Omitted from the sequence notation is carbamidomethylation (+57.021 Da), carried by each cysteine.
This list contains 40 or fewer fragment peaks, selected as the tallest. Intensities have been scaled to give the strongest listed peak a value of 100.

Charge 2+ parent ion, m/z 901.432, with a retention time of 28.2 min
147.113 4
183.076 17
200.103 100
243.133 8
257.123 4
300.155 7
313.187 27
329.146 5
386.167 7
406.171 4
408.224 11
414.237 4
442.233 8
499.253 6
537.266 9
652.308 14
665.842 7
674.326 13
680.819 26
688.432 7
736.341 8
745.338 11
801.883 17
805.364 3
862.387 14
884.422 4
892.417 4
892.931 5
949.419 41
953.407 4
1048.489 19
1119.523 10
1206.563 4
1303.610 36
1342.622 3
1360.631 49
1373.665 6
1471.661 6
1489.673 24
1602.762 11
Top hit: AQIEGPSAVSGMHEGGFK, very strong
PTMs: none
Calculated monoisotopic mass: 1800.8465 Da
Intensity explained: 91%
Protein match: Cytochrome c oxidase subunit (PSYICH_LOCUS3504, A0A9P0G4X6)
Residues: 21-38
Protein's organism: Psylliodes chrysocephalus
Precursor neutral mass: 1800.849 Da
Peptide ends: one end was not made by the enzyme
Peak identities: 147.113 -> y1, 408.224 -> y4, 537.266 -> y5, 674.326 -> y6, 805.364 -> y7, 862.387 -> y8, 949.419 -> y9, 1048.489 -> y10, 1119.523 -> y11, 1206.563 -> y12, 1303.610 -> y13, 652.308 -> y13++, 1360.631 -> y14, 680.819 -> y14++, 1489.673 -> y15, 745.338 -> y15++, 1602.762 -> y16, 801.883 -> y16++, 200.103 -> b2, 313.187 -> b3, 442.233 -> b4, 499.253 -> b5, 1342.622 -> y14-H2O, 1471.661 -> y15-H2O, 736.341 -> y15-H2O++, 183.076 -> b2-NH3, 414.237 -> a4, 892.417 -> parent-H2O++, 243.133 -> internal IE, 300.155 -> internal IEG

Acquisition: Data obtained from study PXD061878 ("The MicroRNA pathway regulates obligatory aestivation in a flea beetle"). Sample source (organism): Psylliodes chrysocephalus. Recorded for this sample: material: whole body, adult females (pool of 4). Digested with trypsin. How were the spectra acquired? On Q Exactive, using HCD.